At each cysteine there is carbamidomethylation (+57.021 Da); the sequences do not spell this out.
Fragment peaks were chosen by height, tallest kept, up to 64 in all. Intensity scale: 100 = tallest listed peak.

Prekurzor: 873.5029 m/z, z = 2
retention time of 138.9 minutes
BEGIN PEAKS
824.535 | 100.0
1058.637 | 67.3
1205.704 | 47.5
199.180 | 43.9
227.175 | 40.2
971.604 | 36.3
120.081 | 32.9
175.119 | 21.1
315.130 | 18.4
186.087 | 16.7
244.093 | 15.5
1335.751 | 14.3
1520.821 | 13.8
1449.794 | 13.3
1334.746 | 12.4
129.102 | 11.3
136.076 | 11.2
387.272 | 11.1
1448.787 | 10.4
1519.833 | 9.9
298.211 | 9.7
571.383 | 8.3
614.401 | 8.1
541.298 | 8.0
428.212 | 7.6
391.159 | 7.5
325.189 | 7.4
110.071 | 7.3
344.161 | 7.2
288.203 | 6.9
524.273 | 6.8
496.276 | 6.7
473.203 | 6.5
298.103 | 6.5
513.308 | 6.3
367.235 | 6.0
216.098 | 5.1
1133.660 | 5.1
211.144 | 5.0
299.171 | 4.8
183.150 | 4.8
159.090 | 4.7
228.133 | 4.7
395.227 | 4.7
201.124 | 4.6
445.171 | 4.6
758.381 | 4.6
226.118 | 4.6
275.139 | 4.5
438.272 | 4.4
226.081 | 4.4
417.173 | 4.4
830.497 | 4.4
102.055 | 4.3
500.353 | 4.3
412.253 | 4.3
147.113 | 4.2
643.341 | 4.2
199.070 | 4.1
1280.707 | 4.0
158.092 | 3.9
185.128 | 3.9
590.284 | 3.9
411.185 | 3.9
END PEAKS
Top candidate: LLANEFSFPINIVLR
Conf.: almost certain
Modified residues: none; Formula: C83H132N20O21; Precursor mass error: +2.1 ppm; Cleavages seen: 12 of 14; Source protein: N-fatty-acyl-amino acid synthase/hydrolase PM20D1 (Pm20d1, Q8C165); Protein positions: 298-312; Precursor neutral mass: 1744.991 Da
Peaks accounted for:
immonium E	102.055
immonium F	120.081
y_1-NH3	158.092
y_1	175.119
PI-CO internal	183.150
LA internal	185.128
AN internal	186.087
a_2	199.180
PI internal	211.144
NE-CO internal	216.098
NE-H2O internal	226.081
b_2	227.175
IN internal	228.133
NE internal	244.093
y_2	288.203
b_3	298.211
LAN internal	299.171
ANE internal	315.130
PIN internal	325.189
y_3	387.272
NEF internal	391.159
b_4-NH3	395.227
b_4	412.253
LANE internal	428.212
PINI internal	438.272
y_4	500.353
b_5-NH3	524.273
b_5	541.298
y_5	614.401
y_7	824.535
y_8	971.604
y_9	1058.637
y_10	1205.704
y_11	1334.746
y_11 M+1	1335.751
y_12	1448.787
y_12 M+1	1449.794
y_13	1519.833

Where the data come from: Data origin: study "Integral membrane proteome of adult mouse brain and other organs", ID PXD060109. Sample organism: Mus musculus. Recorded for this sample: genotype: wild type; material: kidney; extract: integral membrane fraction (carbonate-extracted); time: adult. Cleaved with trypsin.